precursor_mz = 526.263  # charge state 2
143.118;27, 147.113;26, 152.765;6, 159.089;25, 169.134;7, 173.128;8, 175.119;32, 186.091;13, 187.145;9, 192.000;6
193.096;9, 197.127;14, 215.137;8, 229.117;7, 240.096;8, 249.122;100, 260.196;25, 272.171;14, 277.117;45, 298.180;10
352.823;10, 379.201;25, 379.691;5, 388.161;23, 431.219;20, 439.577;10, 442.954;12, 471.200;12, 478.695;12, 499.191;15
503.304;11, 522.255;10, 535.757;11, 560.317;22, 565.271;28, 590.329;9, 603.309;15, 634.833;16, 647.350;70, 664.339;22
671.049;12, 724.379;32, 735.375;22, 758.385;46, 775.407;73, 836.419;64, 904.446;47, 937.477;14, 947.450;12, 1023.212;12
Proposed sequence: FEQSGGWIK [very high, 99%]
Mods: none
Intensity explained: 49%
Cleavages seen: 6 of 8
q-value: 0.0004
Fragment matches: 249.122 is a2, 775.407 is y7, 647.350 is y6, 904.446 is y8, 758.385 is y7-NH3, 277.117 is b2, 147.113 is y1, 379.201 is y7-H2O^2+, 159.089 is imm. W, 260.196 is y2, 388.161 is int SGGW, 560.317 is y5, 379.691 is y7-NH3^2+

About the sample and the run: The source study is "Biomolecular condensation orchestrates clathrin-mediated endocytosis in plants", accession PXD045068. Taxonomy: Arabidopsis thaliana. Proteins were digested with trypsin. Which instrument? Q Exactive.